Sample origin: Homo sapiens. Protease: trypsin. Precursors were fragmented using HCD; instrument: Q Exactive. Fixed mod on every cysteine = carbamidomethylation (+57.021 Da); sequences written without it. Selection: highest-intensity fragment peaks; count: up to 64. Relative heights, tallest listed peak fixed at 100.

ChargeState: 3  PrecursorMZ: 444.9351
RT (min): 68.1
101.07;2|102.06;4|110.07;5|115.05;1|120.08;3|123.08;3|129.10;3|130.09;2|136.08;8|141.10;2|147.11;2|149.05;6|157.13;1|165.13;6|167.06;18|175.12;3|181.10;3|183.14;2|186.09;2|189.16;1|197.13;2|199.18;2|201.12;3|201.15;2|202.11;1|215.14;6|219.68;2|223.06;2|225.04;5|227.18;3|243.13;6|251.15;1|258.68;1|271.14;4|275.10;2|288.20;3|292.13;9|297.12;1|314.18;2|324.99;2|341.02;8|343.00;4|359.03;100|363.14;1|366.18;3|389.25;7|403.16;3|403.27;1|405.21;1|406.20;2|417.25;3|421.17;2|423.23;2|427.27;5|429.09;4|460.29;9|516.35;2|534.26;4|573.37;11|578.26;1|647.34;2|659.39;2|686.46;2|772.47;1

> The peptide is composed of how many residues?
10 residues in total.

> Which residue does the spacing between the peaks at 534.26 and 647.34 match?
The spacing of 113.08 matches leucine or isoleucine (L/I), whose residue mass is 113.08.

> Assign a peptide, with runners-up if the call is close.
LEYQLLLAK(gg)K (prob. 0.99)

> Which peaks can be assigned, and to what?
101.07 immonium Q, 102.06 immonium E, 129.10 y1-H2O, 130.09 y1-NH3, 136.08 immonium Y, 147.11 y1, 215.14 a2, 243.13 b2, 389.25 y2, 406.20 b3, 460.29 y3, 534.26 b4, 573.37 y4, 647.34 b5, 686.46 y5

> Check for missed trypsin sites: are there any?
None present.

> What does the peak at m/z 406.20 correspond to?
mz=406.20; ion=b3; description=the first 3 residues (LEY), charge 1+

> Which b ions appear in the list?
b2, b3, b4 and b5.